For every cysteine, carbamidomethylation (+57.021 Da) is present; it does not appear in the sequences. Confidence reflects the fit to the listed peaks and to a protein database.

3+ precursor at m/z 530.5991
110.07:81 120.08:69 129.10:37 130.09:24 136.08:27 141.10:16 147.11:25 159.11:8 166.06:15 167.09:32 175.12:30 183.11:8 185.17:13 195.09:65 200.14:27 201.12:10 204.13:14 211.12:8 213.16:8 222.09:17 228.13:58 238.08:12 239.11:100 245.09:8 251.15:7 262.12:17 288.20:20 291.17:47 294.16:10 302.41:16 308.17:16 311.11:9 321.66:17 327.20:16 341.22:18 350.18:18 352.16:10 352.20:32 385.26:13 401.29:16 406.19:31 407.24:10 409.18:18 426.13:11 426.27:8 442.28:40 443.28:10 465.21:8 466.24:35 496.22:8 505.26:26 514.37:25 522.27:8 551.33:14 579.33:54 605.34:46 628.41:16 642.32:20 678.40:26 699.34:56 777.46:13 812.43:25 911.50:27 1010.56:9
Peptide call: M[Oxidation]YDIFGK[GG]YGPIR, 90%
PTMs: oxidation on M1 and a diglycine remnant of ubiquitin on K7; Chemical formula: C73H108N18O20S; Theoretical neutral mass: 1588.7708 Da; Precursor error: +2.9 ppm; Explained intensity: 17%; Cleavages seen: 7 of 11; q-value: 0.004; Protein: Splicing factor 3B subunit 6 (SF3B6, Q9Y3B4); Measured neutral mass: 1588.775 Da; Stretches of unproven order: M1-Y2, I4-K7
Identified fragments: 120.08 is F immonium | 136.08 is Y immonium | 175.12 is y1 | 288.20 is y2 | 311.11 is b2 | 385.26 is y3 | 426.13 is b3 | 442.28 is y4 | 605.34 is y5

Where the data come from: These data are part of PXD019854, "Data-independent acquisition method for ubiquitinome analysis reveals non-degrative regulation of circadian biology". Sample: Homo sapiens. Sample conditions: strain: U2OS; material: cells; treatment: MG132 (proteasome inhibitor); dose: 10 µM; time: 4 h; medium: DMEM with 10% fetal bovine serum; extract: diGly (K-ε-GG) antibody enrichment; fraction: pool P2. Peptides were generated by digestion with trypsin. Tandem mass spectra were obtained on Q Exactive by means of HCD fragmentation.